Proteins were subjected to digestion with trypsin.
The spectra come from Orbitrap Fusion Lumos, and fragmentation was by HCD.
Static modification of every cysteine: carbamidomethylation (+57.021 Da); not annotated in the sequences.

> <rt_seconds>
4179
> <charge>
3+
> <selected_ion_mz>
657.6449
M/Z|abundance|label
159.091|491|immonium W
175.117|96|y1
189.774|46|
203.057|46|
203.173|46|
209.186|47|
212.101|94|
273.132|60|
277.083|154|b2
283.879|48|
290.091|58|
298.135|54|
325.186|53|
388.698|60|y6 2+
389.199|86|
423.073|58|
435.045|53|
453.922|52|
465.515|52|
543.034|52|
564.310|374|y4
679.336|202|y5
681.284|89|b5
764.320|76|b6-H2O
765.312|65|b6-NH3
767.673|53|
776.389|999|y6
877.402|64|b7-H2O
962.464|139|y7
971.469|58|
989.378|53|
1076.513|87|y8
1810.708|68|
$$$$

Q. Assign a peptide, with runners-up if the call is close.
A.
1. M(ox)EYQLTLNWPDFLER, 0.99

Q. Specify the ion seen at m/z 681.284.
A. m/z 681.284: b5, the first 5 residues (MEYQL), charge 1+.

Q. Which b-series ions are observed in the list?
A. b2 and b5.

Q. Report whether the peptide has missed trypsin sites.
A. None present.